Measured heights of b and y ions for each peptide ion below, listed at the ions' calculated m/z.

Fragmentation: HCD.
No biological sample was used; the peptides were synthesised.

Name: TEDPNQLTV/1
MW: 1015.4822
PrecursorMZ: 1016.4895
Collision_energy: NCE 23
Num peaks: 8
346.124 1 b3
460.277 3 y4
557.220 4 b5
671.372 38 y6
685.279 31 b6
786.399 20 y7
798.363 100 b7
899.411 39 b8

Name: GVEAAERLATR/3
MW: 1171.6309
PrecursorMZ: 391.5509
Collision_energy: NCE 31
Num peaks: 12
157.097 8 b2
175.119 13 y1
276.167 2 y2
286.140 1 b3
308.698 5 y5^2
347.204 4 y3
373.219 4 y6^2
408.738 13 y7^2
444.257 35 y8^2
460.288 4 y4
499.767 19 b10^2
508.778 100 y9^2

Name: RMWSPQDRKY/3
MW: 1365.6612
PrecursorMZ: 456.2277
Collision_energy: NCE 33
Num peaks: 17
182.081 79 y1
233.642 12 y3^2
237.618 6 b3^2
288.149 35 b2
310.176 3 y2
403.711 50 y6^2
447.227 9 y7^2
466.277 15 y3
474.228 35 b3
529.253 6 b8^2
561.260 100 b4
581.304 50 y4
593.301 24 b9^2
709.363 47 y5
806.416 62 y6
893.448 3 y7
901.398 6 b7

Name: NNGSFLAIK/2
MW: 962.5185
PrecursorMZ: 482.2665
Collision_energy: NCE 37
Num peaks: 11
147.113 100 y1
229.093 22 b2
260.197 68 y2
286.115 4 b3
296.197 4 y5^2
331.234 77 y3
444.318 60 y4
591.386 44 y5
678.419 15 y6
735.440 28 y7
849.483 5 y8

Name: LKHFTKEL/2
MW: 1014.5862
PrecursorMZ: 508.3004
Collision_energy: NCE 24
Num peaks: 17
132.102 3 y1
242.186 51 b2
261.145 5 y2
378.232 7 b6^2
379.245 10 b3
387.711 57 y6^2
389.239 6 y3
442.753 55 b7^2
451.758 36 y7^2
490.287 16 y4
526.314 8 b4
627.361 6 b5
637.356 25 y5
755.456 14 b6
774.414 100 y6
884.499 3 b7
902.509 6 y7

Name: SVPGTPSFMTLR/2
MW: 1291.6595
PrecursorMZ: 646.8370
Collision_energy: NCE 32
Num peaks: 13
175.119 5 y1
187.108 6 b2
389.251 3 y3
426.226 19 y7^2
476.750 9 y8^2
520.291 7 y4
553.787 40 y10^2
667.360 9 y5
754.392 13 y6
851.444 100 y7
952.492 9 y8
1009.514 26 y9
1106.566 29 y10

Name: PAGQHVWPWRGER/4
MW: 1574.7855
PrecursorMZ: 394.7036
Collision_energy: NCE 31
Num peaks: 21
169.097 11 b2
175.119 36 y1
226.119 5 b3
246.122 15 b5^2
352.185 4 y5^2
354.177 10 b4
361.183 9 y3
400.712 86 y6^2
408.212 26 y9^3
469.906 13 y11^3
491.236 23 b5
493.585 17 y12^3
493.751 100 y7^2
543.286 69 y8^2
590.305 3 b6
611.815 48 y9^2
675.844 3 y10^2
703.363 3 y5
704.355 8 y11^2
800.416 10 y6
986.495 4 y7

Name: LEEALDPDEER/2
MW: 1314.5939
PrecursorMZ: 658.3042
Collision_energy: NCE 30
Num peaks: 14
175.119 4 y1
243.134 47 b2
304.162 6 y2
323.146 5 y5^2
372.177 16 b3
433.204 8 y3
443.214 11 b4
645.284 100 y5
671.325 1 b6
760.311 39 y6
873.395 26 y7
944.432 26 y8
1073.475 41 y9
1202.517 4 y10

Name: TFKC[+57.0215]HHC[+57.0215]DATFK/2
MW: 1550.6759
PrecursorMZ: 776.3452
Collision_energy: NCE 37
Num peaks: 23
147.113 100 y1
249.123 24 b2
294.181 95 y2
377.218 13 b3
395.229 32 y3
466.266 41 y4
537.249 41 b4
543.716 32 b8^2
579.234 34 b9^2
581.293 20 y5
588.240 14 y9^2
652.287 16 y10^2
674.308 13 b5
741.324 69 y6
811.367 30 b6
878.383 86 y7
971.397 15 b7
1015.441 45 y8
1086.424 32 b8
1157.462 31 b9
1175.472 41 y9
1258.509 21 b10
1303.567 24 y10